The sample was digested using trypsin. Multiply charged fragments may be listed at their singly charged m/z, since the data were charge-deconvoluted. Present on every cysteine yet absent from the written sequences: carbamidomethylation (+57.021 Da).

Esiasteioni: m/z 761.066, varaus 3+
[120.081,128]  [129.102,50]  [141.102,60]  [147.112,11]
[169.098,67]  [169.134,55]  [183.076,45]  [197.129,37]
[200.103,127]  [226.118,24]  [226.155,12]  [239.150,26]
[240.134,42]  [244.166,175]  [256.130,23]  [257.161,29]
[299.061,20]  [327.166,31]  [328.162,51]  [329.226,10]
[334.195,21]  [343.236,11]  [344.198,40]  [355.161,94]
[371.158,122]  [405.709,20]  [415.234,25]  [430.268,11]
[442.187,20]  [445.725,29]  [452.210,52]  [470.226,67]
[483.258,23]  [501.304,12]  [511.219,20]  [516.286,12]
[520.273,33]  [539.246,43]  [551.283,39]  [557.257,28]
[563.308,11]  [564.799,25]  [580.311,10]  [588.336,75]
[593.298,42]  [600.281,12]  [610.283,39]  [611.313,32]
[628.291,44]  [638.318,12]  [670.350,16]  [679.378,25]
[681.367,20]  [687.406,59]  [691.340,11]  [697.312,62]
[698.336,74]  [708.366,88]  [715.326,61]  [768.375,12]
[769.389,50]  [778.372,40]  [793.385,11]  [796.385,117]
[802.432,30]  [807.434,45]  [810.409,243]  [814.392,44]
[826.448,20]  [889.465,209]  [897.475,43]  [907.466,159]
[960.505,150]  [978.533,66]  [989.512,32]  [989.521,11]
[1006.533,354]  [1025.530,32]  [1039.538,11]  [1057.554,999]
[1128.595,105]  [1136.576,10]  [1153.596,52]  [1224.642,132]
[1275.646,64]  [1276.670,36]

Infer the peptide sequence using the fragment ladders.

With a charge of 3+, the precursor at m/z 761.066 amounts to 2280.176 Da as a neutral molecule.

y ladder from the C-terminus, baseline water + proton = 19.018:
y1 147.112: +128.094 = K
y2 244.166: +97.054 = P
y3 343.236: +99.070 = V
y4 430.268: +87.032 = S
y5 501.304: +71.036 = A
y6 588.336: +87.032 = S
y7 687.406: +99.070 = V
y8 802.432: +115.026 = D
y9 889.465: +87.033 = S
y10 960.505: +71.040 = A
y11 1057.554: +97.049 = P
y12 1128.595: +71.041 = A
From the final y ion to the full peptide (MH+): 1152.59 = a gap (residues unknown)

b ladder, starting at 1.007 for a proton, read from the N-terminus:
b2 200.103: +199.096 = tentatively A + Q, order unknown
b3 328.162: +128.059 = Q
b 681.367: +353.205 = a gap (residues unknown)
b 810.409: +129.042 = E
b 907.466: +97.057 = P
b 1006.533: +99.067 = V
b 1153.596: +147.063 = F
b 1224.642: +71.046 = A

So far the sequence reads <gap 199.096>Q<gap 353.205>EPVFAPASDVSASVPK, with masses in place of the unread parts.

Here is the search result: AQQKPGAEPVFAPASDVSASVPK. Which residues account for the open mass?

AQ accounts for the 199.096 gap (calc. 199.096).
KPGA accounts for the 353.205 gap (calc. 353.206).
The whole peptide comes to 2280.175 Da, against 2280.176 measured.

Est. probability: 0.99
Annotated peaks: 120.081 -> imm. F; 129.102 -> y1-H2O+; 141.102 -> internal-AP-CO; 147.112 -> y1+; 169.098 -> internal-AP; 169.134 -> internal-PV-CO; 183.076 -> b2-NH3+; 197.129 -> internal-PV; 200.103 -> b2+; 226.118 -> internal-PGA; 226.155 -> y2-H2O+; 240.134 -> internal-APA; 244.166 -> y2+; 256.130 -> internal-PAS; 257.161 -> internal-QK; 327.166 -> internal-APAS; 328.162 -> b3+; 343.236 -> y3+; 344.198 -> internal-PVF; 355.161 -> internal-PGAE; 371.158 -> internal-PASD; 405.709 -> b8++; 415.234 -> internal-PVFA; 430.268 -> y4+; 445.725 -> b9-NH3++; 470.226 -> internal-PASDV; 501.304 -> y5+; 520.273 -> y11-H2O++; 551.283 -> internal-PGAEPV; 557.257 -> internal-PASDVS; 564.799 -> y12++; 588.336 -> y6+; 681.367 -> b7+; 687.406 -> y7+; 793.385 -> b8-NH3+; 802.432 -> y8+; 810.409 -> b8+; 889.465 -> y9+; 907.466 -> b9+; 960.505 -> y10+; 978.533 -> a10+; 989.512 -> b10-NH3+; 1006.533 -> b10+; 1039.538 -> y11-H2O+; 1057.554 -> y11+; 1128.595 -> y12+; 1136.576 -> b11-NH3+; 1153.596 -> b11+; 1224.642 -> b12+